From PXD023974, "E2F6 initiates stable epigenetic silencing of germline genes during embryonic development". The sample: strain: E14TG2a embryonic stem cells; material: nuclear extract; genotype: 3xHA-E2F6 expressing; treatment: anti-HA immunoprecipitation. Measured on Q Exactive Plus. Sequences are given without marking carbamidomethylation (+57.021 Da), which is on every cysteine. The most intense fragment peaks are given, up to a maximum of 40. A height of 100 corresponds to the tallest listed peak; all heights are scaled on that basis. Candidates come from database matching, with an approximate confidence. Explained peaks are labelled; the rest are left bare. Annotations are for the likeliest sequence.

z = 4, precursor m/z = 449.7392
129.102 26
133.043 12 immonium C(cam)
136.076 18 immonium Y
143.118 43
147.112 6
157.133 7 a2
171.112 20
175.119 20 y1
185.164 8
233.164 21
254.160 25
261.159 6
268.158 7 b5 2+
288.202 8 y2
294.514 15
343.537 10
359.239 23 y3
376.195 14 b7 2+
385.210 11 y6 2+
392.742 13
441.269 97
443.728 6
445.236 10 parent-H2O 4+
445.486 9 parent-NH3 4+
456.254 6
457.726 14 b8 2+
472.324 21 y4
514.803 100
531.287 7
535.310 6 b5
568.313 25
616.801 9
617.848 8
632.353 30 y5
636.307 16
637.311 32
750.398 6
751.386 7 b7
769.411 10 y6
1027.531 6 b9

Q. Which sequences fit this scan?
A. ALRGHTDYIHCLALR
Reliability: very high
Runners-up: none in contention

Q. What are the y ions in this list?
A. y1, y2, y3, y4, y5 and y6.

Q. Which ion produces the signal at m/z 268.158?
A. That peak, m/z 268.158, is b5 2+: the first 5 residues (ALRGH), charge 2+.

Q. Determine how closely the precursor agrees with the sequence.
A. -1.9 ppm, based on a calculated m/z of 449.7401.

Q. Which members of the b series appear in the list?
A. b5, b7, b8 and b9.